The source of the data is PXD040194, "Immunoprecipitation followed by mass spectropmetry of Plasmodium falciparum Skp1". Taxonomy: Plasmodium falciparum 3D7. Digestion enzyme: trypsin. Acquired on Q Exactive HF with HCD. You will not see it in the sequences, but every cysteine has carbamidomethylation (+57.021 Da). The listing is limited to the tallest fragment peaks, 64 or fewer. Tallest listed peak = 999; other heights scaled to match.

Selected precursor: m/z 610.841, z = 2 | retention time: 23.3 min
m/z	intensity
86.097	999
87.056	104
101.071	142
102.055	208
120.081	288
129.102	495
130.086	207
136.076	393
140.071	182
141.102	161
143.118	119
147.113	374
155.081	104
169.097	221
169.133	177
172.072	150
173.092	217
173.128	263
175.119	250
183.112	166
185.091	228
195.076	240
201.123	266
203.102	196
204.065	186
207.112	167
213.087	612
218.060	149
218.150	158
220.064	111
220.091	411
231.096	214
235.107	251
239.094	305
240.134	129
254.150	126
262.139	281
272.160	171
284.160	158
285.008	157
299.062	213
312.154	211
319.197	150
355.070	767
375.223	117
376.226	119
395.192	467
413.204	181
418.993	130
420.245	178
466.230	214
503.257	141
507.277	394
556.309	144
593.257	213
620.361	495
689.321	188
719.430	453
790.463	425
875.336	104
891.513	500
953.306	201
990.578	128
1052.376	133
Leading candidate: ETVTAVLSTTAK
Posterior probability: 0.99
Modified residues: none | Calculated mass: 1219.6660 Da | Intensity explained: 45% | Bond coverage: 10 of 11 | From protein: 26S proteasome regulatory subunit RPN2, putative (PF3D7_1466300, Q8IKH3) | Protein positions: 983-994 | Observed mass: 1219.667 Da | Order not shown by the fragments: E1-T2
Assigned peaks:
- 86.097: imm. L/I
- 102.055: a1
- 129.102: y1-H2O
- 130.086: y1-NH3
- 147.113: y1
- 201.123: y2-NH3
- 203.102: a2
- 213.087: b2-H2O
- 218.150: y2
- 231.096: b2
- 254.150: internal VTA-H2O
- 272.160: internal VTA
- 312.154: b3-H2O
- 319.197: y3
- 413.204: b4-H2O
- 420.245: y4
- 507.277: y5
- 620.361: y6
- 719.430: y7
- 790.463: y8
- 891.513: y9
- 990.578: y10